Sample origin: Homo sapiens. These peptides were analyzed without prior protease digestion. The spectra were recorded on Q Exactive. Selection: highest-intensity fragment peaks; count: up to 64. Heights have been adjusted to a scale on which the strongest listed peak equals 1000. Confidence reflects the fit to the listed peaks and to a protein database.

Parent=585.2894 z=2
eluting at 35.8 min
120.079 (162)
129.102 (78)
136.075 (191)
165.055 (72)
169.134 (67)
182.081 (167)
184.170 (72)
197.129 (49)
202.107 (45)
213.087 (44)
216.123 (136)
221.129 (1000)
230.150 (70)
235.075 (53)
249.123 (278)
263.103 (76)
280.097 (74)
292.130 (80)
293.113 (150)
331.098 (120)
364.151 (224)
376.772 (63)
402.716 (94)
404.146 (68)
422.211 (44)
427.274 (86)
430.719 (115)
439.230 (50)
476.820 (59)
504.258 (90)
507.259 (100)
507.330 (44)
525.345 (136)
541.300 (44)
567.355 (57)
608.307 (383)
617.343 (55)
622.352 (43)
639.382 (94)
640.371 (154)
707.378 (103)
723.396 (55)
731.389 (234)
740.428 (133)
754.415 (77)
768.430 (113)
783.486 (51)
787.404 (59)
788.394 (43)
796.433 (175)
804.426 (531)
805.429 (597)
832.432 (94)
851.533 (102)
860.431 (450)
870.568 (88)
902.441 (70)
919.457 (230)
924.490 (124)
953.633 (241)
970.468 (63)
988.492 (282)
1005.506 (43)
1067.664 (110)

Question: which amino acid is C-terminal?
Y (tyrosine).

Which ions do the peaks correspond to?
y1	182.081
b2	235.075
b4	504.258
b5	617.343
b6	731.389
b7	860.431
b7++	430.719
b8	988.492
y2-H2O	292.130
y2-NH3	293.113
y8-NH3	1005.506
b7-CH4SO	796.433
b8-CH4SO	924.490
a7	832.432
immonium Y	136.075

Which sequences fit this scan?
1) M(+15.99)SLRLNEQY: 99%

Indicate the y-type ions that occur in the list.
y1.

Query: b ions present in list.
b2, b4, b5, b6, b7 and b8.

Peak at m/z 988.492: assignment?
The peak at m/z 988.492 comes from b8, that is, the first 8 residues (MSLRLNEQ), charge 1+.